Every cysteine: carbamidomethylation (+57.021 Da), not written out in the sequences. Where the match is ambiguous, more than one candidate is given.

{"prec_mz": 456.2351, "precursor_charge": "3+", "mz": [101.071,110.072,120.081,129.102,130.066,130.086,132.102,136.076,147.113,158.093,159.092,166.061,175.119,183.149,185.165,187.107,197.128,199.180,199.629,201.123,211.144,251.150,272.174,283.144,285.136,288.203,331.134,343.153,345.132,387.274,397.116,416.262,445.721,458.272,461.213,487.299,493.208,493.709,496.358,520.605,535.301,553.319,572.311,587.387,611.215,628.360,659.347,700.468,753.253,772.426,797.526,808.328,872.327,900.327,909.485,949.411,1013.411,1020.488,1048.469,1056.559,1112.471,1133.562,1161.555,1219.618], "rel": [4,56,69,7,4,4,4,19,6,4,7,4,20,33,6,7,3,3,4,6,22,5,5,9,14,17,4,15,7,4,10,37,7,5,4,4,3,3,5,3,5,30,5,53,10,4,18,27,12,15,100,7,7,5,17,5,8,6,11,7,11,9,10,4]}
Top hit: FYFHLGDALQR
Probability correct: 0.99
Monoisotopic mass: 1365.6830 Da | Precursor mass error: +0.4 ppm | Matched intensity: 34% | Cleavages seen: 8 of 10 | Protein: Aspartyl/asparaginyl beta-hydroxylase isoform X3 (unm_hu7910, A0A2R8QJF6) | Protein's organism: Danio rerio | Observed mass: 1365.683 Da
Assigned peaks: 101.071: Q immonium, 110.072: H immonium, 120.081: F immonium, 136.076: Y immonium, 158.093: y1-NH3, 175.119: y1, 283.144: a2, 416.262: y3, 487.299: y4, 659.347: y6, 772.426: y7, 909.485: y8, 1056.559: y9, 1219.618: y10

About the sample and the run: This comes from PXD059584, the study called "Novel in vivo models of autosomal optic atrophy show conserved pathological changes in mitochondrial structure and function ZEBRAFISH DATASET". The sample was prepared from Danio rerio. The sample: material: larval heads. Digestion protease: trypsin. The mass spectrometer used for acquisition was Q Exactive. Where isotope peaks gave a fragment's charge, it was converted to its singly charged m/z.